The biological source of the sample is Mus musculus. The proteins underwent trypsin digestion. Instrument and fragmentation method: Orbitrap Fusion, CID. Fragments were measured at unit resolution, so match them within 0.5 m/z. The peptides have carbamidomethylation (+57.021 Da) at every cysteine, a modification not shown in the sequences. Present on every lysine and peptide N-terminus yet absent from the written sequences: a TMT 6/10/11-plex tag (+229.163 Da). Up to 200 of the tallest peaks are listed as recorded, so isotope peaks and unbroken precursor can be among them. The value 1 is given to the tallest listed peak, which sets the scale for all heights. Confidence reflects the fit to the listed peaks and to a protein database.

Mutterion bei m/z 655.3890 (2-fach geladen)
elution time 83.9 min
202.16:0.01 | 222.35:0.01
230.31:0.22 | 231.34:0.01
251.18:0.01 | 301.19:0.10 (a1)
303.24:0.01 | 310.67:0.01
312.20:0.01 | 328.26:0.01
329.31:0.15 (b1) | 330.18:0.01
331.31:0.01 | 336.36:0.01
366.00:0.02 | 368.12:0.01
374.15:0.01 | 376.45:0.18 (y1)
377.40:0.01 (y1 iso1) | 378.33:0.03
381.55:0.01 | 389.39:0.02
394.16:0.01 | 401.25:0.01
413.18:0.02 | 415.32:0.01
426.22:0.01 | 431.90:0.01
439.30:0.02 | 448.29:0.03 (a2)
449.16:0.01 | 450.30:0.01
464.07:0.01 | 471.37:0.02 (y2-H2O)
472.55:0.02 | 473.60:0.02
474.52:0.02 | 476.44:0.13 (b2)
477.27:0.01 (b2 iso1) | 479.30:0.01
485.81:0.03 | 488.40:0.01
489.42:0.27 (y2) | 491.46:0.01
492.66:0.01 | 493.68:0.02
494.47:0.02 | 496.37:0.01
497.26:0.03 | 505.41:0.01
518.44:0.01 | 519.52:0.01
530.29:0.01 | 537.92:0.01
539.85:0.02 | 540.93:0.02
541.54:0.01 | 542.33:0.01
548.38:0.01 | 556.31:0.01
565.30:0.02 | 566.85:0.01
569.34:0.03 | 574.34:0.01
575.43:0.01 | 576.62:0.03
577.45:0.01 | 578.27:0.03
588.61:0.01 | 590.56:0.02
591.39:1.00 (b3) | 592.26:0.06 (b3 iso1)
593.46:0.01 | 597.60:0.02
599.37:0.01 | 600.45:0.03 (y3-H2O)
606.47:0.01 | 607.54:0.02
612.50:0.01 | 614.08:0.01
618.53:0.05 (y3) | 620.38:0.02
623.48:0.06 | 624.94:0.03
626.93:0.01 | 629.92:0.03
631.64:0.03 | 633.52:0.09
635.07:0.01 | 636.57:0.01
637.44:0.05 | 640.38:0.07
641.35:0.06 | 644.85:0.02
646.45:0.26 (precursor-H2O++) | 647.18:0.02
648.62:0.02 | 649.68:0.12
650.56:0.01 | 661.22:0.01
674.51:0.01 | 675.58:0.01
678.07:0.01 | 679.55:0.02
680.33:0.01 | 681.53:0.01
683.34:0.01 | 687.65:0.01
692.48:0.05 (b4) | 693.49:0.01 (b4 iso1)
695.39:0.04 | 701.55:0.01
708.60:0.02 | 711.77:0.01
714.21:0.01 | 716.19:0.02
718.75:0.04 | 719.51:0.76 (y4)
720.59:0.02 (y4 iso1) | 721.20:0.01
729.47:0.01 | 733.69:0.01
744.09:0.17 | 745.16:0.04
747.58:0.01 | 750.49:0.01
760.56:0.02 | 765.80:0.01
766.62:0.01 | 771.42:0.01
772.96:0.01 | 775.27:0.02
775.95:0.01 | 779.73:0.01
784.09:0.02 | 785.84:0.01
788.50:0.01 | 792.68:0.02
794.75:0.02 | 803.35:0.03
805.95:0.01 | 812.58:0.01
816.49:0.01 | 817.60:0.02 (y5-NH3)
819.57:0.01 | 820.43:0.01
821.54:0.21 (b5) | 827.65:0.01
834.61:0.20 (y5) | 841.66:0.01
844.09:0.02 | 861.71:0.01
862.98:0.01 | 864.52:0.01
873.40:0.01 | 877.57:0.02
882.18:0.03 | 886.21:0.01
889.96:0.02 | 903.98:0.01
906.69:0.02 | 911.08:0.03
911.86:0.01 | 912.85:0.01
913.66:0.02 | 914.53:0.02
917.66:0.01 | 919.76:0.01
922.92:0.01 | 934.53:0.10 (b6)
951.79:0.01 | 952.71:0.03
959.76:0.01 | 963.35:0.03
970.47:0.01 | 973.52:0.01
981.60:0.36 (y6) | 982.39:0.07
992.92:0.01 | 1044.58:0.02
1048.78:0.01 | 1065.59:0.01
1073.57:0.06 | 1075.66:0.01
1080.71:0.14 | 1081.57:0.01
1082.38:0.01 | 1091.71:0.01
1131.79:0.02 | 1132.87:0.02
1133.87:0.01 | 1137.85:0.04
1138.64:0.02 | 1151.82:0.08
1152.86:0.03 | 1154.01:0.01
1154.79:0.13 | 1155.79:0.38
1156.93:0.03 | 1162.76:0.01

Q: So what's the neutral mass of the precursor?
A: The value is 1308.763 Da, the product of (m/z − 1.00728) and 2.

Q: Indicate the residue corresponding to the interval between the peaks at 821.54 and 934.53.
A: Difference 112.99, in line with leucine or isoleucine (L/I) (residue mass 113.08).

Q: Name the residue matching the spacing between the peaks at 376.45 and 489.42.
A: Between the peaks lies a gap of 112.97, matching leucine or isoleucine (L/I), for which the residue mass is 113.08.

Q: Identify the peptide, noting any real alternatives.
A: VFDTELK (99%)

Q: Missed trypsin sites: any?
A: Missed cleavages: none.